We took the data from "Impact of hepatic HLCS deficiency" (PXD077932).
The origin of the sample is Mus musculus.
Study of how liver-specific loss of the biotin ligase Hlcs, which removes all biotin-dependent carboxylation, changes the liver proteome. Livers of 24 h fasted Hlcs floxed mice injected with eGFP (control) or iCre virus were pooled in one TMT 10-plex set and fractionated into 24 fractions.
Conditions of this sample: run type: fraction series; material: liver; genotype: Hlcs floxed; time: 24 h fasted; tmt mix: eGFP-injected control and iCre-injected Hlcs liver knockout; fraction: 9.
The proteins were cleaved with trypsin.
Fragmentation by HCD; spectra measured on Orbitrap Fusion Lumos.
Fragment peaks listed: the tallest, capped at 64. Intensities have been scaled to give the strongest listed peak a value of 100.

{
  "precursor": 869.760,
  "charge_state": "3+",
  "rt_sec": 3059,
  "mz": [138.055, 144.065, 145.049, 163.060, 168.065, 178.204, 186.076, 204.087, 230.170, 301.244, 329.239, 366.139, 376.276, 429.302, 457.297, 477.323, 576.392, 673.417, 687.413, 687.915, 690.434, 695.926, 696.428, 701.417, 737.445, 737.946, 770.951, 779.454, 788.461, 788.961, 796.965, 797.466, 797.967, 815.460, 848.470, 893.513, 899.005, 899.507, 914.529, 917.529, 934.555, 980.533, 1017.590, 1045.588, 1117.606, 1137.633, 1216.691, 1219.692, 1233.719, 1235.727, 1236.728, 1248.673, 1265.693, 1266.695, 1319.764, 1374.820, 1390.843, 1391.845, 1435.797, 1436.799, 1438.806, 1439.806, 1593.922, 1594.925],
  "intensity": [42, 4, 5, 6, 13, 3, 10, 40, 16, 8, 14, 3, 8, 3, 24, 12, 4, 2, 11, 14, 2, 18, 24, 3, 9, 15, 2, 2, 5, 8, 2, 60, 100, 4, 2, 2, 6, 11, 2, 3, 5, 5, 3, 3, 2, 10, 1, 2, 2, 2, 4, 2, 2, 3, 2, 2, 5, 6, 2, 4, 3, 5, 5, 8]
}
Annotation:
y1+ +K(tmt) 376.276
y2+ +T 477.323
y3+ +V 576.392
y4+ +N 690.434
y6+ +PF 934.555
b1+ +(tmt)-V 329.239
b2+ +Q 457.297
b4+ +PF 701.417
b5+ +N 815.460
b6+ +V 914.529
y6-NH3+ 917.529
y7-NH3+ 1045.588
a1+ 301.244
a2+ 429.302
HexNAc fragment 138.055
HexNAc fragment 144.065
HexNAc-2H2O 168.065
HexNAc-H2O 186.076
HexNAc 204.087
HexHexNAc 366.139
Y0++ 695.926
Y2++ 899.005
Y0+ 1390.843
Y1+ 1593.922
cleaved tag 230.170
Y0++ iso1 696.428
Y2++ iso1 899.507
Y0+ iso1 1391.845
Y1+ iso1 1594.925
Putative IDs:
1. (tmt)-VQPFN(HexNAc2Hex5)VTK(tmt) 90%
Protein's organism: Mus musculus; Observed mass: 2606.258 Da; Order taken from the database: P3-F4